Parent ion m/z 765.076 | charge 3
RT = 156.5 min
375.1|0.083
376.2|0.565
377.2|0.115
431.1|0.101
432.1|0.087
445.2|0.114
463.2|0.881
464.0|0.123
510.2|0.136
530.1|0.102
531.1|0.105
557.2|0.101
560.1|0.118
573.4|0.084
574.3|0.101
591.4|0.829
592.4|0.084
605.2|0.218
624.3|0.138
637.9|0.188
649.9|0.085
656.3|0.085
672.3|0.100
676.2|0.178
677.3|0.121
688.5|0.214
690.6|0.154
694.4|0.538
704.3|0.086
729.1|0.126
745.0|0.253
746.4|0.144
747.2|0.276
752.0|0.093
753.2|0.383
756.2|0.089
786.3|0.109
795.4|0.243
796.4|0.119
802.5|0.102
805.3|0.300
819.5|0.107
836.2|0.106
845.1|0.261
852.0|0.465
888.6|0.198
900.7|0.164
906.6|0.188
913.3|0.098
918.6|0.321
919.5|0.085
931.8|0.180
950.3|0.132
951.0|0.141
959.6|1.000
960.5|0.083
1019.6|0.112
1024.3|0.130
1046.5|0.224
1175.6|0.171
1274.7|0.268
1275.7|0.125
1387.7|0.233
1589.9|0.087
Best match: VFQTEAELQEVISDLQSK(+229.16) [very high]
Mods: a TMT 6/10/11-plex tag on K18; Monoisotopic mass: 2292.2052 Da; Intensity explained: 73%; Backbone bonds with an ion: 15 of 17; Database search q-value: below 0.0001; Precursor neutral mass: 2292.206 Da
Ion assignments:
y1	376.2
y2	463.2
y3	591.4
y4	704.3
y5	819.5
y6	906.6
y7	1019.6
y8++	560.1
y9++	624.3
y10++	688.5
y11++	745.0
y13++	845.1
y16++	1024.3
b3	375.1
b5	605.2
b6	676.2
b7	805.3
b8	918.6
b9	1046.5
b10	1175.6
b11	1274.7
b11++	637.9
b12	1387.7
b12++	694.4
b14	1589.9
b14++	795.4
b15++	852.0
b17++	959.6
y3-H2O	573.4
y3-NH3	574.3
y5-NH3	802.5
y6-H2O	888.6
y13-H2O++	836.2
y1 isotope	377.2
y3 isotope	592.4
b8 isotope	919.5
b11 isotope	1275.7

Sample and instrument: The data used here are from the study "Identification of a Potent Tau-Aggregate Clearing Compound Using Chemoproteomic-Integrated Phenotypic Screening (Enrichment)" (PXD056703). In terms of species, the sample is from Homo sapiens. Cleaved with trypsin. MS/MS on Orbitrap Fusion Lumos, fragmentation by CID. Fragments were measured at unit resolution, so match them within 0.5 m/z.